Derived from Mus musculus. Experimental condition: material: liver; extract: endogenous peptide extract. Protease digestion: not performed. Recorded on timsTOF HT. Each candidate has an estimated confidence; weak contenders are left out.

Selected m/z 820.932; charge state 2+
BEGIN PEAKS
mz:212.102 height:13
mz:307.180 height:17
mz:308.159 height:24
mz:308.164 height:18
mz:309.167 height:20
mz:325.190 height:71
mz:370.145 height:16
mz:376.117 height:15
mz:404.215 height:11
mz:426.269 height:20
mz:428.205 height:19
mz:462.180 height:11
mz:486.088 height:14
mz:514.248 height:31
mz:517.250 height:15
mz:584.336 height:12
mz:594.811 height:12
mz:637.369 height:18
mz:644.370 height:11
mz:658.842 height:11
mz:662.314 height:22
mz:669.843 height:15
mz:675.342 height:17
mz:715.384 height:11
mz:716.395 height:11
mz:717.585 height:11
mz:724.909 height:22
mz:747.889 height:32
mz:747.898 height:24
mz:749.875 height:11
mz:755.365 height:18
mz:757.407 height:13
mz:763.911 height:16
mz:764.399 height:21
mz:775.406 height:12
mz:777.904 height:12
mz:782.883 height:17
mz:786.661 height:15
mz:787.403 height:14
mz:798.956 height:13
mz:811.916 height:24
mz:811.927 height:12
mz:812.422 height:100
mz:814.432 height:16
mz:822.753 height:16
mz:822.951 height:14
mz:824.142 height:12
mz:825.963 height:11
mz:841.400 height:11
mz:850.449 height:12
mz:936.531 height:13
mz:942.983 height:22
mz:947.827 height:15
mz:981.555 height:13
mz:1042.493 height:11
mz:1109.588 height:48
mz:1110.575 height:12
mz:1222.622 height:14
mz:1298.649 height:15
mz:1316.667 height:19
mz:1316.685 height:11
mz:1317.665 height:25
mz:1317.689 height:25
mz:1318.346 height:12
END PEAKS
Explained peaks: prec-17^2 (812.42) | b3 (325.19) | b10 (1109.59) | b13^2 (747.89) | y11 isotope (1317.67) | b3-17 (308.16) | y11 (1316.67) | b6 (637.37) | b3-18 (307.18) | b12-17^2 (675.34) | y13^2 (763.91) | y11-18 (1298.65) | b2 (212.10) | prec-18^2 (811.93) | y11^2 (658.84) | y3 (404.22) | y12^2 (715.38)
Potential peptides:
  NPLPSKETIEQEKQ 99%
PTMs: none
Formula: C70H117N19O26
Calculated monoisotopic mass: 1639.8417 Da
Matched intensity: 39%
Cleavages seen: 7 of 13
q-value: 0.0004
Neutral mass: 1639.849 Da